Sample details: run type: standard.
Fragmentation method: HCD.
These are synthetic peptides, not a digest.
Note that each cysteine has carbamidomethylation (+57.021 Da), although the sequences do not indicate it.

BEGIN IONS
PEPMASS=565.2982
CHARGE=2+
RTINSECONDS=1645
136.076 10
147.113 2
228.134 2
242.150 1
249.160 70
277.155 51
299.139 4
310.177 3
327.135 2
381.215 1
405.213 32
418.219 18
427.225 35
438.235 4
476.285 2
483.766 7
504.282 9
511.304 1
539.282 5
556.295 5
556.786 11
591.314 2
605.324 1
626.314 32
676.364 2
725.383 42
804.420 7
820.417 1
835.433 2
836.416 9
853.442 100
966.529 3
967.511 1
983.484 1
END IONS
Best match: YIQVSTGAYK
ID confidence: confident
Modified residues: none | Matched intensity: 96% | Bonds covered: 9 of 9 | Neutral mass: 1128.582 Da
Ion assignments: y8 (853.442), a2 (249.160), b2 (277.155), y7 (725.383), y8++ (427.225), y6 (626.314), b3 (405.213), y8-H2O++ (418.219), precursor-NH3++ (556.786), Imm-Y (136.076), b4 (504.282), y8-NH3 (836.416), y9++ (483.766), y5 (539.282), precursor-H2O++ (556.295), y4 (438.235), y9 (966.529), y2 (310.177), y1 (147.113), y8-H2O (835.433), b5 (591.314), QV internal (228.134), a4 (476.285), b9 (983.484), b8 (820.417), y3 (381.215), IQ internal (242.150)